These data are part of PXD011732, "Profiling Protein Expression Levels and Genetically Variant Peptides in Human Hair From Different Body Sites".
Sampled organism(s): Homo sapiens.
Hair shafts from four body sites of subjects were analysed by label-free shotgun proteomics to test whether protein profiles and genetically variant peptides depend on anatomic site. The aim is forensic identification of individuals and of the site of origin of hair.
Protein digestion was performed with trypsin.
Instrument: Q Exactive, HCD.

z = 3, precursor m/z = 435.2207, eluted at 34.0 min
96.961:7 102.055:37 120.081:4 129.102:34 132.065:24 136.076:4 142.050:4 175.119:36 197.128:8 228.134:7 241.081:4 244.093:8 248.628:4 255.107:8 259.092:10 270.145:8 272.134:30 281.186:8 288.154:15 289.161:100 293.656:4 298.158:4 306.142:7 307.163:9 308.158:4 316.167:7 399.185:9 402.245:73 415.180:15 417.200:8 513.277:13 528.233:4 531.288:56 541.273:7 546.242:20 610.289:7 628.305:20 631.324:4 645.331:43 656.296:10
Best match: TK[+58.0055]EEINELNR - 65% or [+58.0055]-TKEEINELNR - 5%
These differ only in where the modification sits.
Peak identities, taking the likeliest candidate:
289.161 → y2
402.245 → y3
531.288 → y4
645.331 → y5
102.055 → E immonium
175.119 → y1
272.134 → y2-NH3
546.242 → b4
628.305 → y5-NH3
288.154 → b2
513.277 → y4-H2O
259.092 → EE internal
399.185 → b3-H2O
270.145 → b2-H2O
417.200 → b3
244.093 → NE internal
228.134 → IN internal
241.081 → EE-H2O internal
528.233 → b4-H2O